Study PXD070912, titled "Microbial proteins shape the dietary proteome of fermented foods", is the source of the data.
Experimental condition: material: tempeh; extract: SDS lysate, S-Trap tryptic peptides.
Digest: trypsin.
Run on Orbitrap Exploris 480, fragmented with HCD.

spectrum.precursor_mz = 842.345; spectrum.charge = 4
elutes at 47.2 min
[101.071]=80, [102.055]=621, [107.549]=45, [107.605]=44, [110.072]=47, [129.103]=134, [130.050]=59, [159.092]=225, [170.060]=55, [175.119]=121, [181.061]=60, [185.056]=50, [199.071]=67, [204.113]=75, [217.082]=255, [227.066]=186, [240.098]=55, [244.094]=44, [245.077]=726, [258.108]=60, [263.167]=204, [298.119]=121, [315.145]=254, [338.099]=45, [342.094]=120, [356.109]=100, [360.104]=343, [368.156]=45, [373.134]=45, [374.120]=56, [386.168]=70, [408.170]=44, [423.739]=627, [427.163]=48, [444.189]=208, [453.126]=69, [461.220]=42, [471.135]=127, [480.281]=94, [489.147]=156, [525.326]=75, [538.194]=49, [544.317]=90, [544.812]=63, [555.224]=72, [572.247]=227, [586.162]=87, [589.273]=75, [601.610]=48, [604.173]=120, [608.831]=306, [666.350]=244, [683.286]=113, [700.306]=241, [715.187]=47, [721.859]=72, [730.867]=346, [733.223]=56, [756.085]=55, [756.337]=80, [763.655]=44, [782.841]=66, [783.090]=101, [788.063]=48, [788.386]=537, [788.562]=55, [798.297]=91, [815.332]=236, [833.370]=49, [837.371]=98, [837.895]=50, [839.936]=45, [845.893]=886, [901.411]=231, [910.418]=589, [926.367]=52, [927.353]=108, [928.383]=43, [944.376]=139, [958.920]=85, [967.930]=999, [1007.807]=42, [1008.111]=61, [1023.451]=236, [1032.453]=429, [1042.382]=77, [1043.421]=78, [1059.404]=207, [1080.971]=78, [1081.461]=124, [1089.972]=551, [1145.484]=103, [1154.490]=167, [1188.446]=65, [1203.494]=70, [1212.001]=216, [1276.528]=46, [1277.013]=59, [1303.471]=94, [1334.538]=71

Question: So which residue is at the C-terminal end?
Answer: R = arginine.

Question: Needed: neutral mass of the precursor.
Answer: 3365.351 Da, from (m/z − 1.00728) × 4.

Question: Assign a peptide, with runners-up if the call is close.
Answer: {"WQEQQDEDEDEDEDDEDEQIPSHPPRR": 0.99}

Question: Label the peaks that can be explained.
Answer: {"967.930": "y(16)++", "845.893": "y(14)++", "245.077": "int(DE)", "423.739": "y(7)++", "102.055": "Imm-E", "910.418": "y(15)++", "1089.972": "y(18)++", "788.386": "y(13)++", "1032.453": "y(17)++", "730.867": "y(12)++", "360.104": "int(DED)", "608.831": "y(10)++", "217.082": "int(DE-CO)", "315.145": "b(2)", "666.350": "y(11)++", "700.306": "b(5)", "1023.451": "y(17)-H2O++", "815.332": "b(6)", "901.411": "y(15)-H2O++", "572.247": "b(4)", "159.092": "Imm-W", "1212.001": "y(20)++", "444.189": "b(3)", "1059.404": "b(8)", "263.167": "y(4)++", "227.066": "int(DE-H2O)", "1154.490": "y(19)++", "489.147": "int(DEDE)", "944.376": "b(7)", "1081.461": "y(18)-NH3++", "298.119": "b(2)-NH3", "175.119": "y(1)", "342.094": "int(DED-H2O)", "683.286": "b(5)-NH3", "927.353": "b(7)-NH3", "1145.484": "y(19)-H2O++", "356.109": "int(EDE-H2O)", "480.281": "y(8)++", "1303.471": "b(10)", "958.920": "y(16)-H2O++", "101.071": "Imm-Q", "1042.382": "b(8)-NH3", "525.326": "y(4)", "721.859": "y(12)-H2O++", "555.224": "b(4)-NH3", "1203.494": "y(20)-NH3++", "386.168": "int(QEQ)", "1188.446": "b(9)", "258.108": "int(QE)", "374.120": "int(EDE)", "240.098": "int(QE-H2O)", "926.367": "b(7)-H2O", "427.163": "b(3)-NH3", "110.072": "Imm-H", "1276.528": "y(21)++", "368.156": "int(QEQ-H2O)", "373.134": "int(QDE)", "244.094": "int(QD)"}

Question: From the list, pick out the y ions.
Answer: y1, y4, y7, y8, y10, y11, y12, y13, y14, y15, y16, y17, y18, y19, y20 and y21.